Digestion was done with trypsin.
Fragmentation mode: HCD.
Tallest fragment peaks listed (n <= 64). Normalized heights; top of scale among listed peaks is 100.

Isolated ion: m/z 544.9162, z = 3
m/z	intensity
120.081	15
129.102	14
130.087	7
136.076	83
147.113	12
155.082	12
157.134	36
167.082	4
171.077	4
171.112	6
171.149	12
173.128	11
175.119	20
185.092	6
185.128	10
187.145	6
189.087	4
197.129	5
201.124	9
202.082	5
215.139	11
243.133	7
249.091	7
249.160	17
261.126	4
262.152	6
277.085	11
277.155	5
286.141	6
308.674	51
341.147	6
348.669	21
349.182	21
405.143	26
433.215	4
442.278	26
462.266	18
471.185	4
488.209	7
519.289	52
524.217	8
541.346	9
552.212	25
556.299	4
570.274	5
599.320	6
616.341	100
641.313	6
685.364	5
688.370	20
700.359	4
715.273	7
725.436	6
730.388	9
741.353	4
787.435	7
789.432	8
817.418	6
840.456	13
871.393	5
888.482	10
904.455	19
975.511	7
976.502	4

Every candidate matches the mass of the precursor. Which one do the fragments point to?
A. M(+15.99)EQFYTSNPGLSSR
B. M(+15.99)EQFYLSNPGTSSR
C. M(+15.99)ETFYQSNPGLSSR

Candidate A. b and y ion matches: 13 for A, 7 for B and 10 for C.

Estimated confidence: 99%
Interpreted peaks: 616.341 y6, 136.076 imm(Y), 519.289 y5, 308.674 y6^2+, 405.143 b3, 552.212 b4, 349.182 y3, 175.119 y1, 462.266 y4, 120.081 imm(F), 155.082 int(PG), 277.085 b2, 173.128 int(LS-CO), 201.124 int(LS), 730.388 y7, 524.217 a4, 249.091 a2, 715.273 b5, 341.147 b3-CH4SO, 599.320 y6-NH3, 171.112 int(GL), 817.418 y8, 262.152 y2, 202.082 int(SN), 189.087 int(TS), 171.077 int(TS-H2O)